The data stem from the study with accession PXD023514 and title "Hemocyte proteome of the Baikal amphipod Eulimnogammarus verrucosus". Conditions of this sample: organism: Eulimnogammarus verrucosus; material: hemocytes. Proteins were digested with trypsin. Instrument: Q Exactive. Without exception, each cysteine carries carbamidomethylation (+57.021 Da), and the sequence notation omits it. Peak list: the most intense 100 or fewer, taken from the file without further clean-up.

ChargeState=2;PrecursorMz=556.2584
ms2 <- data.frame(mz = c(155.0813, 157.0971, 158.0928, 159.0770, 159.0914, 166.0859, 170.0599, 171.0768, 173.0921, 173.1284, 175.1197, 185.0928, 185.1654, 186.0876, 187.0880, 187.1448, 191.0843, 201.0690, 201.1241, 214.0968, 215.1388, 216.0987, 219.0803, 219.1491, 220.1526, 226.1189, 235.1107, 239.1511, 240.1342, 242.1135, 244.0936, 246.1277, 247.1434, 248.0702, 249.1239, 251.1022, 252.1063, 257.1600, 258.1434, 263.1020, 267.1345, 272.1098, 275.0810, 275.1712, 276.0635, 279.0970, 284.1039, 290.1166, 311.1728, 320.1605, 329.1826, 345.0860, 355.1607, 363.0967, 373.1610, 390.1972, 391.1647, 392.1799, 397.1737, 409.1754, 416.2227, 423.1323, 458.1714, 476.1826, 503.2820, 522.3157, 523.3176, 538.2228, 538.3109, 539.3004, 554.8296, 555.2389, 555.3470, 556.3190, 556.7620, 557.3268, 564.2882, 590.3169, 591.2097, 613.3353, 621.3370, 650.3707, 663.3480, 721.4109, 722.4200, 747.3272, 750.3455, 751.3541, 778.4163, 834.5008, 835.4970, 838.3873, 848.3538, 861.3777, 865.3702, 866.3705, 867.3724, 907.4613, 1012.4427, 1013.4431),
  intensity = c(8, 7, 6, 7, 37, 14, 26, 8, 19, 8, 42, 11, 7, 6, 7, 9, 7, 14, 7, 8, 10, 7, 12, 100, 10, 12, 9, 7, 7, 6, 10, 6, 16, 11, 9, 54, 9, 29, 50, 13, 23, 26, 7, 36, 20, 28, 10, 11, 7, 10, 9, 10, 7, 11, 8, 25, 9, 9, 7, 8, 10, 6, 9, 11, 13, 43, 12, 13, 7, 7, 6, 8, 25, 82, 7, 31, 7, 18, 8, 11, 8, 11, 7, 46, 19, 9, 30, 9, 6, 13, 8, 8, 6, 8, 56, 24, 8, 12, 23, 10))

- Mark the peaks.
  275.17 y2+ +QK | 390.20 y3+ +D | 503.28 y4+ +L | 590.32 y5+ +S | 750.35 y6+ +C | 865.37 y7+ +D | 1012.44 y8+ +F | 247.14 b2+ +VF | 257.16 y2-H2O+ | 258.14 y2-NH3+ | 848.35 y7-NH3+ | 219.15 a2+ | 345.09 internal DCS-H2O | 363.10 internal DCS | 423.13 internal FDC | 476.18 internal DCSL | 220.15 a2+ iso1 | 751.35 y6+ iso1 | 866.37 y7+ iso1 | 867.37 y7+ iso2 | 1013.44 y8+ iso1

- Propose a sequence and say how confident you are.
  1. VFDCSLDQK (99%)

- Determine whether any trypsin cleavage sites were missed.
  It has none.